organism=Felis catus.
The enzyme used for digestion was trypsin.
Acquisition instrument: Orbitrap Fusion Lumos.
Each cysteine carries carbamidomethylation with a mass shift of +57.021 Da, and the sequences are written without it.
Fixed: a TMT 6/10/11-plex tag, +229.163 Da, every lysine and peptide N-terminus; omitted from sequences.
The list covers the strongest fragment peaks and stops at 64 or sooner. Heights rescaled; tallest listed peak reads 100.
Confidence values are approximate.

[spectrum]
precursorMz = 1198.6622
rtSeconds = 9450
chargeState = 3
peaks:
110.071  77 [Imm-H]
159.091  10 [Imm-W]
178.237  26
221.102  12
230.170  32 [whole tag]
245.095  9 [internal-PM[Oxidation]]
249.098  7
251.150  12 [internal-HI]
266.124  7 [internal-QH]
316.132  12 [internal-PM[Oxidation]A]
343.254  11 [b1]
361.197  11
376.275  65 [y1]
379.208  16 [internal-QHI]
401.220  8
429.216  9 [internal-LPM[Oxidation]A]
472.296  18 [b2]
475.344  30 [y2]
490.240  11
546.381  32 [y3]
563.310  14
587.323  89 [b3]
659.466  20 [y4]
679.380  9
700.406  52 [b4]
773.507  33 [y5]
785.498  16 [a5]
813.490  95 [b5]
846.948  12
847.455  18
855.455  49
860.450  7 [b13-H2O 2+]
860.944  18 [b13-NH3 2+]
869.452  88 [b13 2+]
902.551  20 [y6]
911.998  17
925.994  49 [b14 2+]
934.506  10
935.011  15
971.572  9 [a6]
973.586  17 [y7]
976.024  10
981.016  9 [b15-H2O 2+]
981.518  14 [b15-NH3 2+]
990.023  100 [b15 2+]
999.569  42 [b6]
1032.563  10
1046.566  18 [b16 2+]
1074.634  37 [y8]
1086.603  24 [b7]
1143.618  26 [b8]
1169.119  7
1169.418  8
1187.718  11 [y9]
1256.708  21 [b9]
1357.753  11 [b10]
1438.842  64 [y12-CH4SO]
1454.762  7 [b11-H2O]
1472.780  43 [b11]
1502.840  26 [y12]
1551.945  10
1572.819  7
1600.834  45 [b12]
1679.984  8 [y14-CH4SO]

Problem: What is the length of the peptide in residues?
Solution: Peptide length = 28 residues.

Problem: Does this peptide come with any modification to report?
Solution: Yes. Modification list: oxidation on M18.

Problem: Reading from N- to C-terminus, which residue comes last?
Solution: Residue: lysine (K).

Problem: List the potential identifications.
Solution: LEDILWSGLTDQHIQLPM[Oxidation]AITAENLAVK, 0.99

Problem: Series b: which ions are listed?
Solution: b1, b2, b3, b4, b5, b6, b7, b8, b9, b10, b11, b12, b13, b14, b15 and b16.

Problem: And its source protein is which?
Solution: Acetyl-CoA acyltransferase 2 (ACAA2, A0ABI7Y556), residues 144 to 171.

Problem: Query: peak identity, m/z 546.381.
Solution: The ion observed at m/z 546.381 is y3. It represents the last 3 residues (AVK), charge 1+.